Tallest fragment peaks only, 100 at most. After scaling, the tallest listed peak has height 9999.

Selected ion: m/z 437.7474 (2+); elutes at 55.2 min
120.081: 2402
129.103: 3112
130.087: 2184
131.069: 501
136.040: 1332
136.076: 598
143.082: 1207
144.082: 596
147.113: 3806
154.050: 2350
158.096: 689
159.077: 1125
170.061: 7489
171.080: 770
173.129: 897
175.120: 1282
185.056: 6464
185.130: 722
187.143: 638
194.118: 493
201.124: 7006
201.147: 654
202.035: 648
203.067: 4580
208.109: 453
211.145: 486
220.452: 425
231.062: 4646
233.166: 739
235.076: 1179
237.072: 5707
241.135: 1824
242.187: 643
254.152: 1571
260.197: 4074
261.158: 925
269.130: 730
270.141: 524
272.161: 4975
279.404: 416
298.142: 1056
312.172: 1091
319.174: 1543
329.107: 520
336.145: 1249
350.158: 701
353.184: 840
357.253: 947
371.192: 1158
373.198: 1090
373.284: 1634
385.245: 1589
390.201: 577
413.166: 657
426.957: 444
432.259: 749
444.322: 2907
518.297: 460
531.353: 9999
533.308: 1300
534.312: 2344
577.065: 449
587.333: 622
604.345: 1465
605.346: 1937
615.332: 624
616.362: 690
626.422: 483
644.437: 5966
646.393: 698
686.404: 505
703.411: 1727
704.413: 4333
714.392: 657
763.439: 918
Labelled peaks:
ion	m/z
y1	147.113
y2	260.197
y3	373.284
y4	444.322
y5	531.353
y6	644.437
b2	231.062
y1-H2O	129.103
y1-NH3	130.087
y2-H2O	242.187
y6-H2O	626.422
b4-H2O	413.166
a2	203.067
internal LSA-H2O	254.152
internal LSA	272.161
internal LSAL	385.245
Proposed sequence: DDLSALLK
Probability: 0.99
Other contenders: none close
Modifications: none; Formula: C38H67N9O14; Monoisotopic mass: 873.4807 Da; Matched intensity: 39%; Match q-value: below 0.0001; Source protein: Endoplasmic oxidoreductin-1 (ERO1, Q03103); Organism: Saccharomyces cerevisiae; Precursor neutral mass: 873.480 Da; Order taken from the database: none

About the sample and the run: This sample is of Saccharomyces cerevisiae origin. The sample: material: mitochondria; method: Orbitrap Exploris 480, DDA positive mode. Peptides were generated by digestion with trypsin.